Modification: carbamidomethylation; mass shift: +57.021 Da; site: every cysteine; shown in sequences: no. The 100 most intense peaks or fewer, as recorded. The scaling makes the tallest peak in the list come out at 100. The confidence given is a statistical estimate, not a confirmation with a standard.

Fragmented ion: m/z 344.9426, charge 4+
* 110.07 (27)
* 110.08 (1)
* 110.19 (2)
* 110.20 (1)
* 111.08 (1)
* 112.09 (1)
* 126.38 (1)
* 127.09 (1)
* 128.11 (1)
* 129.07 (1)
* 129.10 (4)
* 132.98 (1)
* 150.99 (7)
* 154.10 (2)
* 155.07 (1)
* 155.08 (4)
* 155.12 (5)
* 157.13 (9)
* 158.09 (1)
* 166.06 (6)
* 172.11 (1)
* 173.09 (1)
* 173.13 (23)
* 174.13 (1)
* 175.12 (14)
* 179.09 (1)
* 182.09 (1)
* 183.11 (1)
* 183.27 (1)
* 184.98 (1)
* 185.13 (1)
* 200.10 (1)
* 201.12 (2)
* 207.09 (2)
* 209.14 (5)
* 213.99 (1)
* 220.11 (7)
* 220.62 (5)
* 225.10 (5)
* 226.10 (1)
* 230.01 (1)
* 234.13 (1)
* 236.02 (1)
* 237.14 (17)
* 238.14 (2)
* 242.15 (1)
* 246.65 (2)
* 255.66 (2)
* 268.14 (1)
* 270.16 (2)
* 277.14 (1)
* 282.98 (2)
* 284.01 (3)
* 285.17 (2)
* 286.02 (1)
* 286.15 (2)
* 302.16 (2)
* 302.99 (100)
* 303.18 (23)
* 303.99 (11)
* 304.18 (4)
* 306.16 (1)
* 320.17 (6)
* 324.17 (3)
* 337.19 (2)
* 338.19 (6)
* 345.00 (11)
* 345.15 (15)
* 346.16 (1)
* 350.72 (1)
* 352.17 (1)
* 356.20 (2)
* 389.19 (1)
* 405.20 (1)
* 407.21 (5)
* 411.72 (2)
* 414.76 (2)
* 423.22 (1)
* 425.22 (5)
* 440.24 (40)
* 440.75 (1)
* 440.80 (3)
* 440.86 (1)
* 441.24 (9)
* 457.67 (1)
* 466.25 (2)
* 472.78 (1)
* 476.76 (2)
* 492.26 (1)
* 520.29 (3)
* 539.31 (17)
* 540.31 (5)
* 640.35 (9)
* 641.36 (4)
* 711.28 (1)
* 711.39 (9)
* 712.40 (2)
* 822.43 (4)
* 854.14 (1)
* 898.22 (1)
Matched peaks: imm H = 110.07 | imm R-NH3 = 112.09 | int AT-H2O = 155.08 | y(1)-NH3 = 158.09 | int QA-CO = 172.11 | int AT = 173.09 | a(2) = 173.13 | a(2) iso1 = 174.13 | y(1) = 175.12 | b(2)-H2O = 183.11 | int QA = 200.10 | b(2) = 201.12 | int HS-H2O = 207.09 | int VH-CO = 209.14 | y(3)^2 = 220.62 | int HS = 225.10 | int HS iso1 = 226.10 | int VH = 237.14 | int VH iso1 = 238.14 | int LQ = 242.15 | y(4)^2 = 270.16 | y(2)-H2O = 285.17 | y(2)-NH3 = 286.15 | y(2) = 303.18 | y(2) iso1 = 304.18 | int VHS-H2O = 306.16 | b(3)-H2O = 320.17 | int VHS = 324.17 | b(3) = 338.19 | y(6)^2 = 356.20 | b(4)-H2O = 407.21 | y(7)-NH3^2 = 411.72 | y(3)-NH3 = 423.22 | b(4) = 425.22 | y(3) = 440.24 | int HSLQ = 466.25 | y(9)^2 = 520.29 | y(4) = 539.31 | y(4) iso1 = 540.31 | y(5) = 640.35 | y(5) iso1 = 641.36 | y(6) = 711.39 | y(6) iso1 = 712.40 | y(7)-NH3 = 822.43
Call: TVHSLQATVHQR
Certainty: 99%
Monoisotopic mass: 1375.7320 Da
Mass error: +6.7 ppm
Intensity explained: 53%
Bonds covered: 9 of 11
Protein: Vimentin-type intermediate filament-associated coiled-coil protein (VMAC, Q2NL98)
Location: 79-90
Neutral mass: 1375.741 Da
Residues the ladder does not order: T1-V2, L5-Q6

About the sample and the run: The origin of the sample is Homo sapiens. These are HCD spectra.